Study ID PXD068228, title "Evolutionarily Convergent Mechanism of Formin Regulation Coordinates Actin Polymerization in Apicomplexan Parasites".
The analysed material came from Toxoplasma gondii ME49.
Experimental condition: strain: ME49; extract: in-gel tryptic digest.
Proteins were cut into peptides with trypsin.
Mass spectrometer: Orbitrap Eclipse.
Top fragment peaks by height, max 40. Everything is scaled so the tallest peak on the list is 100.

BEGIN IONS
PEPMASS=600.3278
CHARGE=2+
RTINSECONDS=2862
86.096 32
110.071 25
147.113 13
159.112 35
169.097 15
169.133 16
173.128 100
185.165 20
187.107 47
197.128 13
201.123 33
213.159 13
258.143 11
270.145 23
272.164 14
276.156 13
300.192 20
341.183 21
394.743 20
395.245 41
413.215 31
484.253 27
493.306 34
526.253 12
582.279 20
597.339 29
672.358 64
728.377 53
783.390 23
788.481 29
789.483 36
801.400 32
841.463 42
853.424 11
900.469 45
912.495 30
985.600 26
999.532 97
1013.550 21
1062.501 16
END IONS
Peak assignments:
147.113 y1 +K
276.156 y2 +E
413.215 y3 +H
484.253 y4 +A
597.339 y5 +L
728.377 y6 +M
841.463 y7 +L
912.495 y8 +A
999.532 y9 +S
201.123 b2 +SL
258.143 y2-18
270.145 b3-18
341.183 b4-18
173.128 a2
86.096 imm(L/I)
110.071 imm(H)
Proposed peptide: SLSALMLAHEK
Match confidence: 99%
Modified residues: none
Formula: C52H90N14O16S
Mass error: +2.5 ppm
Bond coverage: 9 of 10
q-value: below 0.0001
Source protein: Transmembrane protein (TGME49_213910, S8FC61)
Residues: 214-224
Residues the ladder does not order: S1-L2